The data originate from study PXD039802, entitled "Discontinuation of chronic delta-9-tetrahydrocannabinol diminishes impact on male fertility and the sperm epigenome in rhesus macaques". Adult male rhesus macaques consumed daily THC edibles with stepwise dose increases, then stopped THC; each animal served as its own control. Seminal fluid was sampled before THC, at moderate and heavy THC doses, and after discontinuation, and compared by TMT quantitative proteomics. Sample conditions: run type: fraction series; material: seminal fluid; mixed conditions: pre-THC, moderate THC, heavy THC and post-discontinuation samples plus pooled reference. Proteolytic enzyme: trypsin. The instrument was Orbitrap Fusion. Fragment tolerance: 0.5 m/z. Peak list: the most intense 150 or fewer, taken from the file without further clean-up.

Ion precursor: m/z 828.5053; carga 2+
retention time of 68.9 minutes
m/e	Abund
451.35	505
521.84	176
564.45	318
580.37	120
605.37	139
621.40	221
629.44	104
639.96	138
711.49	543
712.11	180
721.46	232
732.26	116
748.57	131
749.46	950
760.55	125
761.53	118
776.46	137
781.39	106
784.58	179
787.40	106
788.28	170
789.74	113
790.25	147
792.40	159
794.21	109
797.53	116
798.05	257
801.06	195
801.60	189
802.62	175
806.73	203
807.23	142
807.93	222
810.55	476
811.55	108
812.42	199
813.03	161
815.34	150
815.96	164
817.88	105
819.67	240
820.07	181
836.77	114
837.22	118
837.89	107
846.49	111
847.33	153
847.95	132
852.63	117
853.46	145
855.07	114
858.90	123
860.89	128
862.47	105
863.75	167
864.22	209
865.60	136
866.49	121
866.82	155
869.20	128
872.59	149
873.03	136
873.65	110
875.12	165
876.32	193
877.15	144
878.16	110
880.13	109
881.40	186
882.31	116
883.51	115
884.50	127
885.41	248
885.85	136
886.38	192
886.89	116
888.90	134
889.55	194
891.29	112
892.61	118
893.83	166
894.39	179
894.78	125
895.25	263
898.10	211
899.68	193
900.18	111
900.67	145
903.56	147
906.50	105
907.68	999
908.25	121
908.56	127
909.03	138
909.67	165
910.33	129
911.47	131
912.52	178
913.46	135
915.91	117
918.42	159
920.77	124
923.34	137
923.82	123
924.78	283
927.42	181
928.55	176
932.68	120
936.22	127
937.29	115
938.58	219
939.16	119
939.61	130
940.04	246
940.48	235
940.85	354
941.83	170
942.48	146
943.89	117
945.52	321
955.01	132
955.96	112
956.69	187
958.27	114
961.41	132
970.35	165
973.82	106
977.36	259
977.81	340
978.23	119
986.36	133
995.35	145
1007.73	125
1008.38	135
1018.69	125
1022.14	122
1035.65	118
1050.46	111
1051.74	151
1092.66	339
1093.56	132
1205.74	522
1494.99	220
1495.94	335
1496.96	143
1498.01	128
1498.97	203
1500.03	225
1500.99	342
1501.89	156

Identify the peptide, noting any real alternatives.
1) [TMTpro]-STQQPVFLK[TMTpro] (very strong)

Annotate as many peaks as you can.
451.35 (y1 +K[TMTpro]) | 564.45 (y2 +L) | 711.49 (y3 +F) | 810.55 (y4 +V) | 907.68 (y5 +P) | 1035.65 (y6 +Q) | 621.40 (b3 +[TMTpro]-STQ) | 749.46 (b4 +Q) | 846.49 (b5 +P) | 945.52 (b6 +V) | 1092.66 (b7 +F) | 1205.74 (b8 +L) | 819.67 (precursor-H2O++) | 811.55 (y4 13C) | 1093.56 (b7 13C)